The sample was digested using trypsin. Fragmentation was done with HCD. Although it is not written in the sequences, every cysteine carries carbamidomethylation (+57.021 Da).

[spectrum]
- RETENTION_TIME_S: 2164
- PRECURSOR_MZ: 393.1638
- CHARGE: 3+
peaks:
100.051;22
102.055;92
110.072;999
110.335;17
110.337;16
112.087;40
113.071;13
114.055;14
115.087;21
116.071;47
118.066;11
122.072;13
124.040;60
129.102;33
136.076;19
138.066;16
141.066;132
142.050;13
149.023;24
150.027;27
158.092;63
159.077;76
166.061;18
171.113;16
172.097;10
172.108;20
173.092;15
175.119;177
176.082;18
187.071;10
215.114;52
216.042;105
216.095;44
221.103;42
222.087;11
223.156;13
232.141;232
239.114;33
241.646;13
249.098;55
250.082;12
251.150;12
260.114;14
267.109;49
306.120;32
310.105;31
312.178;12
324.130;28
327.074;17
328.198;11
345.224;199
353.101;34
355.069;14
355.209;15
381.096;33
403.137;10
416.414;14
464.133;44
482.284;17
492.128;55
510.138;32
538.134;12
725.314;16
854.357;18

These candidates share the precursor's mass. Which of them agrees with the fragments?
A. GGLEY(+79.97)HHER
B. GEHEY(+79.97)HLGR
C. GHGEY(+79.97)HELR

B, peptide GEHEY(+79.97)HLGR. b and y ion matches: 1 for A, 9 for B and 1 for C.

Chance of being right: 0.99
Fragment assignments: 102.055 -> immonium E | 110.072 -> immonium H | 112.087 -> immonium R-NH3 | 136.076 -> immonium Y | 158.092 -> y1-NH3 | 159.077 -> a2 | 171.113 -> int. LG | 175.119 -> y1 | 187.071 -> b2 | 215.114 -> y2-NH3 | 216.042 -> immonium Y(ph) | 223.156 -> int. HL-CO | 232.141 -> y2 | 239.114 -> int. EH-CO | 241.646 -> y4^2+ | 249.098 -> int. EH-H2O | 251.150 -> int. HL | 267.109 -> int. EH | 306.120 -> b3-H2O | 324.130 -> b3 | 328.198 -> y3-NH3 | 345.224 -> y3 | 353.101 -> int. Y(+79.97)H-CO | 381.096 -> int. Y(+79.97)H | 482.284 -> y4 | 492.128 -> int. HEY(+79.97)-H2O | 510.138 -> int. HEY(+79.97) | 725.314 -> y5 | 854.357 -> y6